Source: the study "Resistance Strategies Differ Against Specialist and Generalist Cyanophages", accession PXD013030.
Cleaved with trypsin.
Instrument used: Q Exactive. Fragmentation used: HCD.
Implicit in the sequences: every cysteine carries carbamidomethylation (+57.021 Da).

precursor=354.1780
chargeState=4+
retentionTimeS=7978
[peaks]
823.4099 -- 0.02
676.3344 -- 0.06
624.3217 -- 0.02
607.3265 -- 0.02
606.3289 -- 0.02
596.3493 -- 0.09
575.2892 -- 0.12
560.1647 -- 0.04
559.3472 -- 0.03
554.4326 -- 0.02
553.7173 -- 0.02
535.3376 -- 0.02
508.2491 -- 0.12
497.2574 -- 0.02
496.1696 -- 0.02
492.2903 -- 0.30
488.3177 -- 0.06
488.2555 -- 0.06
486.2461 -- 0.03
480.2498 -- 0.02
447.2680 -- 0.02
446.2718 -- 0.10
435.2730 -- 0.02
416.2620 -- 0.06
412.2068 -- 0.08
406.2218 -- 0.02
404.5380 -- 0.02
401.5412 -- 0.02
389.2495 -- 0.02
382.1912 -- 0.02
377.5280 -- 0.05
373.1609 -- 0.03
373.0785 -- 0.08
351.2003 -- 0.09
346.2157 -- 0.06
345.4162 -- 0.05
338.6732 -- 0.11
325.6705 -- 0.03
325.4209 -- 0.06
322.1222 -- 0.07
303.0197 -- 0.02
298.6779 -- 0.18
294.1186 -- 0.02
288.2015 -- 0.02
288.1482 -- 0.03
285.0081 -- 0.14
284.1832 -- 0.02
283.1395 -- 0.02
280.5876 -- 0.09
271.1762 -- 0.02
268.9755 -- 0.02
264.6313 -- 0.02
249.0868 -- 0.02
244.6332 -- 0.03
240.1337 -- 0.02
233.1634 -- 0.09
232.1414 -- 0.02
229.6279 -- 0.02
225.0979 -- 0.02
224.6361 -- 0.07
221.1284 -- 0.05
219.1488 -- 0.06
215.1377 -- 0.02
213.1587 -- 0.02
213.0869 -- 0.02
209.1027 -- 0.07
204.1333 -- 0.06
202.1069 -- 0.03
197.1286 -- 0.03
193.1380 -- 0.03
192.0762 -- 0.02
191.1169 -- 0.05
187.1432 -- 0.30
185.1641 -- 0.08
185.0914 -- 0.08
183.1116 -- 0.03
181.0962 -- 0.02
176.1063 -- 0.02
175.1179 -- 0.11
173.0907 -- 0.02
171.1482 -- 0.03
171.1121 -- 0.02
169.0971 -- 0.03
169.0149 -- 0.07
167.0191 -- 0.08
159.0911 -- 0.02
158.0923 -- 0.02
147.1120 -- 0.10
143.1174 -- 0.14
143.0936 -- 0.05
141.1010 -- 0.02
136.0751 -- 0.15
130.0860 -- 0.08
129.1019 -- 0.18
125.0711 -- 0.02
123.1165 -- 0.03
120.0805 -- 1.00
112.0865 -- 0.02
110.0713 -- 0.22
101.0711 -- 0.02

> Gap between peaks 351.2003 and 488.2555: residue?
Measured gap 137.0552 versus residue mass 137.0589: a match to histidine (H).

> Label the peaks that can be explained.
110.0713  imm. H
120.0805  imm. F
129.1019  y1-H2O
130.0860  y1-NH3
147.1120  y1
176.1063  y3++
185.0914  a2
204.1333  y2
213.0869  b2
244.6332  y4++
288.1482  y5++
325.4209  y12++++
325.6705  y12++++ isotope
338.6732  y6++
351.2003  y3
377.5280  y10+++
412.2068  y7++
488.2555  y4
497.2574  y9++
575.2892  y5
676.3344  y6
823.4099  y7

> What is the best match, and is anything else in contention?
DPAHGLFTSHFGK, 99%